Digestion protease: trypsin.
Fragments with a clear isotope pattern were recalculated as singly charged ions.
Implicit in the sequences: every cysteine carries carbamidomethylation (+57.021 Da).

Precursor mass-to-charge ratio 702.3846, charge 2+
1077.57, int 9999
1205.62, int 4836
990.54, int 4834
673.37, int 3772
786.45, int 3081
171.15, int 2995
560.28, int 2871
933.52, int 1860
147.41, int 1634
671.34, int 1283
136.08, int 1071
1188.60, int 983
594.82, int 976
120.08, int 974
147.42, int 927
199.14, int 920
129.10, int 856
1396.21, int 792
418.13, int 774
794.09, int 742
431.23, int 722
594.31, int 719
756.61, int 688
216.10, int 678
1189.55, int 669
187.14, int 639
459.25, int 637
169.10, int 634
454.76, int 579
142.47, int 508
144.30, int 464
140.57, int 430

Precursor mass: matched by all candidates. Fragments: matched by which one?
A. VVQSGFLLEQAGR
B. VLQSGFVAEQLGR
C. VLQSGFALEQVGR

A
The b and y ions that match come to 9 for A, 1 for B and 0 for C.

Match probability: 0.99
Assigned peaks:
120.08  imm F
171.15  a2
199.14  b2
216.10  internal QS
431.23  y4
560.28  y5
594.31  y11-H2O(2+)
673.37  y6
786.45  y7
933.52  y8
990.54  y9
1077.57  y10
1188.60  y11-NH3
1205.62  y11